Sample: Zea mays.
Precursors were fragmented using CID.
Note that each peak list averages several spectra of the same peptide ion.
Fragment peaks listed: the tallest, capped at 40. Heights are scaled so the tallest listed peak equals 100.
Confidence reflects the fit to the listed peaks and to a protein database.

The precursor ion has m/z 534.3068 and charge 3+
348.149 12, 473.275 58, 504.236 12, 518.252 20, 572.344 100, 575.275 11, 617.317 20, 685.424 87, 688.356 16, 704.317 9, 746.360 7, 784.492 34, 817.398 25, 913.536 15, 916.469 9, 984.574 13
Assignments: 572.344 (y5), 685.424 (y6), 473.275 (y4), 784.492 (y7), 817.398 (b8), 617.317 (b6), 518.252 (b5), 688.356 (b7), 913.536 (y8), 984.574 (y9), 348.149 (b3), 916.469 (b9)
First choice: FAEIGVAEVLVNALR
Conf.: 99%
Modified residues: none
Elemental formula: C73H121N19O21
Stretches of unproven order: F1-E3, I4-G5, N12-R15